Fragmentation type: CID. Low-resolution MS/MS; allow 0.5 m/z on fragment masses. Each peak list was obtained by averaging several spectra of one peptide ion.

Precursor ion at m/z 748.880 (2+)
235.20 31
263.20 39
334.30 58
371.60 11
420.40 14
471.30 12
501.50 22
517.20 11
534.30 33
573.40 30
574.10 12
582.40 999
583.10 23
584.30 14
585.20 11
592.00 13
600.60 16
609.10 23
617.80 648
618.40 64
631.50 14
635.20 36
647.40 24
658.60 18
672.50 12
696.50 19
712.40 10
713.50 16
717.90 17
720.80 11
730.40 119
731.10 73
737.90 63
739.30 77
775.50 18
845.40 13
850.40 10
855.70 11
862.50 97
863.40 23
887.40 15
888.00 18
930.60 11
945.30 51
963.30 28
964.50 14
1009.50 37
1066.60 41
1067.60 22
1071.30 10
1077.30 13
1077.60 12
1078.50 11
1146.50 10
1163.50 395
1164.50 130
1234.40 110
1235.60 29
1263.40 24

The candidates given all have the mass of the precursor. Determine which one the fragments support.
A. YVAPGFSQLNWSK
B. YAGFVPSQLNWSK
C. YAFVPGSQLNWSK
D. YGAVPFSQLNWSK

Candidate A: YVAPGFSQLNWSK.

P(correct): 99%
Peak assignments:
- y4, 534.30
- y5, 647.40
- y7, 862.50
- y8, 1009.50
- y9, 1066.60
- y10, 1163.50
- y10^2, 582.40
- y11, 1234.40
- y11^2, 617.80
- b2, 263.20
- b3, 334.30
- b6, 635.20
- y10-18^2, 573.40
- b9-18, 945.30
- a2, 235.20
- y7+i, 863.40
- y9+i, 1067.60
- y10+i, 1164.50